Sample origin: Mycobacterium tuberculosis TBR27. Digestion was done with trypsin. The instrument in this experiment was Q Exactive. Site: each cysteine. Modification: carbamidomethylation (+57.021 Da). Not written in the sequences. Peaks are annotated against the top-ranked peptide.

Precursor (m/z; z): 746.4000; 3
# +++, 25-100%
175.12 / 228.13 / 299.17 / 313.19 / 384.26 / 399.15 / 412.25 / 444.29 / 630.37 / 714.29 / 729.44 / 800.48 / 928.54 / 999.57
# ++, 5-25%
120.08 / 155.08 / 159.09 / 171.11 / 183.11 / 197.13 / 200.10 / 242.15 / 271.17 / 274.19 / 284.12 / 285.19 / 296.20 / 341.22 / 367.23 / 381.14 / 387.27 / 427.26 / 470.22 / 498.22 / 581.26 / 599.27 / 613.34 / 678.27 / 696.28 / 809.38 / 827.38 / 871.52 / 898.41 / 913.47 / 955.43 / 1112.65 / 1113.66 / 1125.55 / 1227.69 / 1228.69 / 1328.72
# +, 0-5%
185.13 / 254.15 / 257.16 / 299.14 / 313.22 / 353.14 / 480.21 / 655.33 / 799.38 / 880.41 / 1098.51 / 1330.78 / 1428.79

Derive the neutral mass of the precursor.
2236.178 Da, obtained as 3 × (m/z − 1.00728).

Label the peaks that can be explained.
175.12: y1 +R, 274.19: y2 +V, 387.27: y3 +L, 444.29: y4 +G, 630.37: y5 +W, 729.44: y6 +V, 800.48: y7 +A, 871.52: y8 +A, 928.54: y9 +G, 999.57: y10 +A, 1112.65: y11 +L, 1227.69: y12 +D, 1328.72: y13 +T, 913.47: y18^2, 228.13: b3 +GAV, 299.17: b4 +A, 412.25: b5 +L, 1125.55: b12, 257.16: y2-NH3, 427.26: y4-NH3, 613.34: y5-NH3, 271.17: a4, 384.26: a5, 155.08: int(PG), 171.11: int(AV), 185.13: int(AL), 200.10: int(AGA), 242.15: int(AVA), 284.12: int(PGE), 313.19: int(LAGA), 399.15: int(PGED), 498.22: int(PGEDV), 599.27: int(PGEDVT), 159.09: Imm-W, 1113.66: y11 13C, 1228.69: y12 13C

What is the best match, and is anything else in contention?
GAVALPGEDVTDLAGAAVWGLVR, 99%

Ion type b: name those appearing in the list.
b3, b4, b5 and b12.

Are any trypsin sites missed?
None present.

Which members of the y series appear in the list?
y1, y2, y3, y4, y5, y6, y7, y8, y9, y10, y11, y12, y13 and y18.